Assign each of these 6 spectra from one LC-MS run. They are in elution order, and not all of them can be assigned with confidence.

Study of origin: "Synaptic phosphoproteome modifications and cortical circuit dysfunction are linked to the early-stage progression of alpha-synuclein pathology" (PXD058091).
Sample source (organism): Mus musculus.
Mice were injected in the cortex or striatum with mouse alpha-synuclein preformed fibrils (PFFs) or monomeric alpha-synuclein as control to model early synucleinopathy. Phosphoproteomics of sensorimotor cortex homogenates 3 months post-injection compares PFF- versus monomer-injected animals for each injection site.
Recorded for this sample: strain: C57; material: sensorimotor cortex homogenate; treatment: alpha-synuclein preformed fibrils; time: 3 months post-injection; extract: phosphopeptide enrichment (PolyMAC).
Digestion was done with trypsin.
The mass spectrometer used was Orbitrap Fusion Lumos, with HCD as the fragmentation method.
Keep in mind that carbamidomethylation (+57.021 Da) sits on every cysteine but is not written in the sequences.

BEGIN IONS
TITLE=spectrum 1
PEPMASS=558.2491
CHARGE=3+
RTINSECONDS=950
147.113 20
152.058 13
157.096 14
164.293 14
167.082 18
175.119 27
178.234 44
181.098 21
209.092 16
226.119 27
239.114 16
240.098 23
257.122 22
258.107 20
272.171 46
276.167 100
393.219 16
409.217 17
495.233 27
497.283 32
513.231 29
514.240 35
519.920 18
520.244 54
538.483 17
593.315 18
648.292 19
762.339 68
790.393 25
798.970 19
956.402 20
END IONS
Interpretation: YKQLS(ph)PNGGQEDTR - 90%
Theoretical neutral mass: 1671.7254 Da
Explained intensity: 37%
Organism: Mus musculus
Stretches of unproven order: Y1-N7, E11-D12
Ion assignments:
ion	m/z
y1	175.12
y2	276.17
b9(2+)	513.23
y4	520.24
y5	648.29
y7	762.34
y9-17	956.40

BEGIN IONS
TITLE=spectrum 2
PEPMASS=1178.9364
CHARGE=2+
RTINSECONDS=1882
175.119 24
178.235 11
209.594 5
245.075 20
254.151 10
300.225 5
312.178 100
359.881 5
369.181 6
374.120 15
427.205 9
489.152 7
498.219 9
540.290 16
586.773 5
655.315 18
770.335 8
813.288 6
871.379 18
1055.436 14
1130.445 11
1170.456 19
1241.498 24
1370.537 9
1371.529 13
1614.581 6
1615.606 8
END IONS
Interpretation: GTLDEEDEEADS(ph)DTDDIDHR - 98%
Theoretical neutral mass: 2355.8500 Da
Explained intensity: 76%
Organism: Mus musculus
Stretches of unproven order: G1-D15
Ion assignments:
ion	m/z
y1	175.12
internal DE	245.08
b3-18	254.15
y2	312.18
b4-18	369.18
internal DEE	374.12
y3	427.21
b5-18	498.22
y4	540.29
y5	655.32
y9-98	1055.44
y10-98	1170.46
y11-98	1241.50
y12-98	1370.54
y12-98+i	1371.53

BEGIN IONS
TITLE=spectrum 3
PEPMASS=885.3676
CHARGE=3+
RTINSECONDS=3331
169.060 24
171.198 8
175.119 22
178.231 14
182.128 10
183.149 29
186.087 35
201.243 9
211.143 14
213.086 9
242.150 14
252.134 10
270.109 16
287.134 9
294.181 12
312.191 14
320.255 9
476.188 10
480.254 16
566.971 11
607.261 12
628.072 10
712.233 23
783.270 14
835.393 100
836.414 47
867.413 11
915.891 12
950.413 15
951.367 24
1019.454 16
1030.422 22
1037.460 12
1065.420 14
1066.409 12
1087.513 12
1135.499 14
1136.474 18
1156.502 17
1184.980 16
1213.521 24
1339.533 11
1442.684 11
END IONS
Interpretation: GQTPLTEGSEDLDGHS(ph)DPEESFAR - 85%
Theoretical neutral mass: 2653.0817 Da
Explained intensity: 53%
Organism: Mus musculus
Stretches of unproven order: G1-Q2, P4-S16, P18-E20, S21-A23
Ion assignments:
ion	m/z
b2-17	169.06
y1	175.12
internal PL-28	183.15
b2	186.09
internal PL	211.14
internal DP	213.09
b3-17	270.11
b3	287.13
internal TPL-18	294.18
internal TPL	312.19
y4	480.25
y11-98(2+)	607.26
y7	835.39
y8	950.41
y19-98(2+)	1030.42
y21-98(2+)	1135.50
y10-98	1156.50
y11-98	1213.52

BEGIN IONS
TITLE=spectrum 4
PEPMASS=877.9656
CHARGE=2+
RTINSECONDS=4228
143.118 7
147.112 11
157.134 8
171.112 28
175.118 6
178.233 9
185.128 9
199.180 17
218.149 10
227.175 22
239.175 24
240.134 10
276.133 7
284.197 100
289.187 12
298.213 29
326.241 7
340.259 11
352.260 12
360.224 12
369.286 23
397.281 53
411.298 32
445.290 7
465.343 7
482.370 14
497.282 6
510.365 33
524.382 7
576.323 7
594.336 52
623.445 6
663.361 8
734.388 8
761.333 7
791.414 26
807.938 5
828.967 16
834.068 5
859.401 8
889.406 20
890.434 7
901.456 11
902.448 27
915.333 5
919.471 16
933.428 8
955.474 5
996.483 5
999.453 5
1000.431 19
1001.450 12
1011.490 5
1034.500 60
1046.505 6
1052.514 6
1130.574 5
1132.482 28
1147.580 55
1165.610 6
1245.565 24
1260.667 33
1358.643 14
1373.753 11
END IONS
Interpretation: VALLLLDQGAS(ph)PHAAAK - 99%
Theoretical neutral mass: 1753.9128 Da
Explained intensity: 76%
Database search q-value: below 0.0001
Organism: Mus musculus
Stretches of unproven order: V1-A2, D7-A10
Ion assignments:
ion	m/z
a2	143.12
y1	147.11
internal AL-28	157.13
b2	171.11
internal AL	185.13
internal LL-28	199.18
y2	218.15
internal LL	227.18
b3	284.20
y3	289.19
internal ALL	298.21
internal LLL	340.26
y4	360.22
a4	369.29
b4	397.28
internal ALLL	411.30
a5	482.37
y5	497.28
b5	510.37
y6	594.34
b6	623.45
y7-98	663.36
y8-98	734.39
y7	761.33
y9-98	791.41
precursor-98(2+)	828.97
y10-98	919.47
y10-17	1000.43
y11-98	1034.50
y11	1132.48
y12-98	1147.58
y12	1245.57
y13-98	1260.67
y13	1358.64
y14-98	1373.75

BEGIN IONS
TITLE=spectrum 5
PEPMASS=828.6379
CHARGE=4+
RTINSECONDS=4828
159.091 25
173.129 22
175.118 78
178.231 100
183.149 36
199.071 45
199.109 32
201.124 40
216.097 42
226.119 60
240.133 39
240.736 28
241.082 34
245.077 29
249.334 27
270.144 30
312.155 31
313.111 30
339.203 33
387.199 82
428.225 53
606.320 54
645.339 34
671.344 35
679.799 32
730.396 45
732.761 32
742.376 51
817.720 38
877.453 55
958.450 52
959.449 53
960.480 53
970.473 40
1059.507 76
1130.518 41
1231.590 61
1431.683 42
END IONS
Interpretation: SSDASSESVQTVSQMEVQSLTATSEAANVPDR - 90%
Theoretical neutral mass: 3310.5107 Da
Explained intensity: 36%
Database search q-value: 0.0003
Organism: Mus musculus
Stretches of unproven order: S1-Q18, S19-L20, S24-E25, A27-V29, P30-D31
Ion assignments:
ion	m/z
y1	175.12
internal VPD	312.16
y3	387.20
y6	671.34
y7	742.38
y9	958.45
y9+i	959.45
y10	1059.51
y11	1130.52
y12	1231.59
y14	1431.68

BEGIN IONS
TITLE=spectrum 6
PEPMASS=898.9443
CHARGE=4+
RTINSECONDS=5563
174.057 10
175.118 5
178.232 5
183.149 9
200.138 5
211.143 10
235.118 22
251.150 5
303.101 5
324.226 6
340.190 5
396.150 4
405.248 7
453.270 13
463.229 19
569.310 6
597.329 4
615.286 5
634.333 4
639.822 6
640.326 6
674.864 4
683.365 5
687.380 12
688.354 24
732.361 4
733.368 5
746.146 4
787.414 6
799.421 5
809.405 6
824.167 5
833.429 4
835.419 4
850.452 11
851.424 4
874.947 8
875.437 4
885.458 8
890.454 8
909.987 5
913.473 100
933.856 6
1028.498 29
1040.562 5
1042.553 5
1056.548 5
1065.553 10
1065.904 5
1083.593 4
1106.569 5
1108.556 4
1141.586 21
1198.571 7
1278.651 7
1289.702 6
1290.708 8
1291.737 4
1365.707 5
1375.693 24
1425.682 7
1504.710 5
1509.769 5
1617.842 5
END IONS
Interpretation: (ac)-MEPDNS(ph)PRKIQFTVPLLEPHLDPEAAEQIR - 65% or (ac)-MEPDNSPRKIQFT(ph)VPLLEPHLDPEAAEQIR - 25%
Positional isomers that this scan does not fully resolve.
Organism: Mus musculus
Ion assignments (top candidate):
ion	m/z
b1	174.06
y1	175.12
internal PL-28	183.15
internal PL	211.14
internal PH	235.12
internal HL	251.15
b2	303.10
internal PLL	324.23
internal PLLE	453.27
internal PHLD	463.23
y11(2+)	639.82
y11(2+)+i	640.33
y6	687.38
y12(2+)	688.35
y14(2+)	809.41
y8	913.47
y9	1028.50
y10	1141.59
y11	1278.65
y12	1375.69
y13	1504.71
y14	1617.84